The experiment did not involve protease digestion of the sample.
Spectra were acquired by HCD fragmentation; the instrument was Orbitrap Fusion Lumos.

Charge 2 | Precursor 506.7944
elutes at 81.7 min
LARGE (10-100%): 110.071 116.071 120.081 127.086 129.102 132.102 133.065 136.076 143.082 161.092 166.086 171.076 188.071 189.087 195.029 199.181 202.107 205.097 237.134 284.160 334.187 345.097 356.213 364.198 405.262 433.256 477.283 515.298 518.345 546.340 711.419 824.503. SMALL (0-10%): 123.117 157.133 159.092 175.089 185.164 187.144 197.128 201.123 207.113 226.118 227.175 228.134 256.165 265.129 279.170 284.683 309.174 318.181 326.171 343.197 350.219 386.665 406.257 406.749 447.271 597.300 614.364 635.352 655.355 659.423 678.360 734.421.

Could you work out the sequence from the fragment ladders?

Precursor record: m/z 506.7944 | charge 2+ | neutral mass 1011.574 Da.

With water plus a proton (19.018) as the starting point, the y ladder from the C-terminus reads:
y1 166.086: +147.068 = F
y2 279.170: +113.084 = L/I
y4 515.298: +236.128 = possibly H + V (order not shown)
y5 614.364: +99.066 = V
y6 711.419: +97.055 = P
y7 824.503: +113.084 = L/I
Interval from the last y ion to the full peptide (MH+): 188.08 = possibly G + M, or S + T (order not shown)

b-ion series, N-terminus onward, starting at 1.007 (a proton):
b2 189.087: +188.080 = possibly G + M, or S + T (order not shown)
b 635.352: +446.265 = a stretch that the mass alone does not identify
b 734.421: +99.069 = V
Interval from the last b ion to the full peptide (MH+ less H2O): 260.15 = possibly F + L/I (order not shown)

The complement of y 515.298 lies 137.06 from b 635.352: H

Result: [188.080]LPVHVLF, incomplete where a mass is shown. L stands for leucine or isoleucine, which have the same mass.

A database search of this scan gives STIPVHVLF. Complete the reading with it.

The gap of 188.080 is ST, calculated 188.080.
Whole peptide: calculated 1011.575 Da, measured 1011.574.

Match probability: 0.99
Labelled peaks: 711.419 -> y6+ | 433.256 -> int. PVHV | 546.340 -> int. PVHVL | 334.187 -> int. PVH | 284.160 -> b3-H2O+ | 189.087 -> b2+ | 120.081 -> imm(F) | 515.298 -> y4+ | 161.092 -> a2+ | 166.086 -> y1+ | 171.076 -> b2-H2O+ | 824.503 -> y7+ | 110.071 -> imm(H) | 356.213 -> y6++ | 447.271 -> int. IPVH | 279.170 -> y2+ | 734.421 -> b7+ | 350.219 -> int. HVL | 614.364 -> y5+ | 635.352 -> b6+ | 318.181 -> b6++ | 309.174 -> b6-H2O++